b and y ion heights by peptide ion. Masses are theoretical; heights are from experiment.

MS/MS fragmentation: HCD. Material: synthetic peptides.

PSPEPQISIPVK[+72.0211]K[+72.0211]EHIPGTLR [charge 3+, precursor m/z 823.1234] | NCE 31
moz:175.119 intensity:36 label:y1
moz:185.092 intensity:36 label:b2
moz:272.166 intensity:7 label:y5++
moz:282.145 intensity:3 label:b3
moz:288.203 intensity:19 label:y2
moz:389.251 intensity:1 label:y3
moz:397.238 intensity:17 label:y7++
moz:411.187 intensity:37 label:b4
moz:446.272 intensity:2 label:y4
moz:461.759 intensity:1 label:y8++
moz:508.240 intensity:5 label:b5
moz:543.325 intensity:100 label:y5
moz:561.817 intensity:6 label:y9++
moz:636.299 intensity:6 label:b6
moz:656.409 intensity:21 label:y6
moz:661.875 intensity:7 label:y10++
moz:711.409 intensity:1 label:y11++
moz:749.383 intensity:7 label:b7
moz:759.936 intensity:84 label:y12++
moz:793.468 intensity:15 label:y7
moz:816.478 intensity:15 label:y13++
moz:836.415 intensity:3 label:b8
moz:859.994 intensity:51 label:y14++
moz:906.481 intensity:2 label:b15++
moz:916.536 intensity:35 label:y15++
moz:922.510 intensity:17 label:y8
moz:949.499 intensity:5 label:b9
moz:963.023 intensity:4 label:b16++
moz:980.565 intensity:5 label:y16++
moz:1029.091 intensity:50 label:y17++
moz:1046.552 intensity:1 label:b10
moz:1090.583 intensity:8 label:b19++
moz:1093.613 intensity:1 label:y18++
moz:1122.627 intensity:6 label:y9
moz:1142.139 intensity:11 label:y19++
moz:1185.655 intensity:2 label:y20++
moz:1322.743 intensity:11 label:y10
moz:1518.864 intensity:38 label:y12
moz:1631.948 intensity:1 label:y13
moz:1718.980 intensity:5 label:y14
moz:1832.064 intensity:1 label:y15

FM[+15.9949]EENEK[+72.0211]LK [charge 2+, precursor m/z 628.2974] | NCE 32
moz:147.113 intensity:48 label:y1
moz:260.197 intensity:18 label:y2
moz:295.111 intensity:33 label:b2
moz:424.154 intensity:5 label:b3
moz:460.313 intensity:24 label:y3
moz:554.763 intensity:17 label:y8++
moz:589.356 intensity:5 label:y4
moz:667.239 intensity:3 label:b5
moz:703.398 intensity:19 label:y5
moz:796.282 intensity:3 label:b6
moz:832.441 intensity:30 label:y6
moz:961.484 intensity:100 label:y7
moz:996.398 intensity:1 label:b7
moz:1108.519 intensity:7 label:y8

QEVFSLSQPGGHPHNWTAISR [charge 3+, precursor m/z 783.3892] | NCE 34
moz:175.119 intensity:39 label:y1
moz:258.108 intensity:36 label:b2
moz:262.151 intensity:6 label:y2
moz:357.177 intensity:18 label:b3
moz:375.235 intensity:4 label:y3
moz:446.272 intensity:4 label:y4
moz:541.281 intensity:8 label:y9++
moz:547.320 intensity:12 label:y5
moz:609.810 intensity:5 label:y10++
moz:666.831 intensity:5 label:y12++
moz:715.358 intensity:92 label:y13++
moz:733.399 intensity:8 label:y6
moz:822.903 intensity:24 label:y15++
moz:847.442 intensity:23 label:y7
moz:879.445 intensity:10 label:y16++
moz:922.961 intensity:27 label:y17++
moz:984.501 intensity:9 label:y8
moz:996.495 intensity:20 label:y18++
moz:1046.030 intensity:10 label:y19++
moz:1081.554 intensity:100 label:y9
moz:1332.656 intensity:11 label:y12
moz:1429.708 intensity:32 label:y13

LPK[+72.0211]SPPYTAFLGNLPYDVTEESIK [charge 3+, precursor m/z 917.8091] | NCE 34
moz:147.113 intensity:19 label:y1
moz:211.144 intensity:8 label:b2
moz:260.197 intensity:4 label:y2
moz:298.176 intensity:17 label:b5++
moz:346.703 intensity:13 label:b6++
moz:347.229 intensity:4 label:y3
moz:411.260 intensity:9 label:b3
moz:476.271 intensity:3 label:y4
moz:478.758 intensity:12 label:b8++
moz:498.292 intensity:12 label:b4
moz:514.277 intensity:14 label:b9++
moz:587.811 intensity:7 label:b10++
moz:590.790 intensity:9 label:y10++
moz:595.345 intensity:6 label:b5
moz:605.314 intensity:13 label:y5
moz:706.362 intensity:23 label:y6
moz:786.427 intensity:4 label:b14++
moz:805.430 intensity:16 label:y7
moz:855.461 intensity:15 label:b7
moz:920.457 intensity:21 label:y8
moz:956.509 intensity:10 label:b8
moz:1027.546 intensity:47 label:b9
moz:1083.520 intensity:17 label:y9
moz:1127.568 intensity:9 label:y20++
moz:1174.614 intensity:21 label:b10
moz:1180.573 intensity:100 label:y10
moz:1293.657 intensity:5 label:y11
moz:1407.700 intensity:13 label:y12
moz:1458.763 intensity:5 label:b13
moz:1464.722 intensity:15 label:y13

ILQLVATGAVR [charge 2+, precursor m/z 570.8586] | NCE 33
moz:175.119 intensity:13 label:y1
moz:227.175 intensity:24 label:b2
moz:274.187 intensity:2 label:y2
moz:345.224 intensity:3 label:y3
moz:355.234 intensity:53 label:b3
moz:402.246 intensity:23 label:y4
moz:457.775 intensity:1 label:y9++
moz:468.318 intensity:10 label:b4
moz:503.294 intensity:34 label:y5
moz:514.317 intensity:1 label:y10++
moz:567.386 intensity:1 label:b5
moz:574.331 intensity:98 label:y6
moz:673.399 intensity:100 label:y7
moz:786.483 intensity:92 label:y8
moz:914.542 intensity:70 label:y9
moz:1027.626 intensity:8 label:y10

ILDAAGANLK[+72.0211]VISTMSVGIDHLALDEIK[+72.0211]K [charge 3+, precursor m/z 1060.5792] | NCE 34
moz:147.113 intensity:48 label:y1
moz:227.175 intensity:49 label:b2
moz:342.202 intensity:100 label:b3
moz:347.229 intensity:76 label:y2
moz:413.239 intensity:49 label:b4
moz:460.313 intensity:20 label:y3
moz:589.356 intensity:17 label:y4
moz:704.383 intensity:33 label:y5
moz:712.393 intensity:22 label:y12++
moz:817.467 intensity:26 label:y6
moz:839.462 intensity:20 label:b9
moz:888.504 intensity:61 label:y7
moz:1001.588 intensity:37 label:y8
moz:1021.546 intensity:40 label:y18++
moz:1071.080 intensity:22 label:y19++
moz:1138.647 intensity:63 label:y9
moz:1253.674 intensity:33 label:y10
moz:1423.779 intensity:89 label:y12
moz:1522.848 intensity:31 label:y13
moz:1609.880 intensity:35 label:y14
moz:1740.920 intensity:25 label:y15
moz:1841.968 intensity:18 label:y16
moz:1929.000 intensity:33 label:y17

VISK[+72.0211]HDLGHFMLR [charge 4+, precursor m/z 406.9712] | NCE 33
moz:175.119 intensity:46 label:y1
moz:213.160 intensity:7 label:b2
moz:288.203 intensity:12 label:y2
moz:352.189 intensity:28 label:y5++
moz:375.859 intensity:10 label:y9+++
moz:380.700 intensity:16 label:y6++
moz:419.243 intensity:50 label:y3
moz:437.242 intensity:8 label:y7++
moz:442.564 intensity:10 label:y10+++
moz:471.575 intensity:8 label:y11+++
moz:494.755 intensity:15 label:y8++
moz:563.285 intensity:67 label:y9++
moz:566.312 intensity:100 label:y4
moz:663.343 intensity:9 label:y10++
moz:703.371 intensity:16 label:y5
moz:706.859 intensity:16 label:y11++
moz:760.392 intensity:50 label:y6
moz:873.476 intensity:48 label:y7
moz:988.503 intensity:59 label:y8
moz:1125.562 intensity:16 label:y9

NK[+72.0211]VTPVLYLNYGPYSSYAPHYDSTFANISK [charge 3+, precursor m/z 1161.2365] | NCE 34
moz:147.113 intensity:15 label:y1
moz:234.145 intensity:9 label:y2
moz:315.166 intensity:100 label:b2
moz:414.235 intensity:38 label:b3
moz:461.272 intensity:9 label:y4
moz:515.282 intensity:11 label:b4
moz:982.484 intensity:10 label:y9
moz:1145.547 intensity:8 label:y10
moz:1379.659 intensity:38 label:y12
moz:1450.696 intensity:9 label:y13

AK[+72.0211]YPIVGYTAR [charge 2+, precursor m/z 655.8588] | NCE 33
moz:175.119 intensity:14 label:y1
moz:246.156 intensity:1 label:y2
moz:272.160 intensity:56 label:b2
moz:347.204 intensity:2 label:y3
moz:435.224 intensity:12 label:b3
moz:438.751 intensity:7 label:y8++
moz:510.267 intensity:2 label:y4
moz:520.282 intensity:2 label:y9++
moz:567.289 intensity:13 label:y5
moz:666.357 intensity:16 label:y6
moz:779.441 intensity:8 label:y7
moz:801.451 intensity:5 label:b7
moz:876.494 intensity:100 label:y8
moz:1039.557 intensity:39 label:y9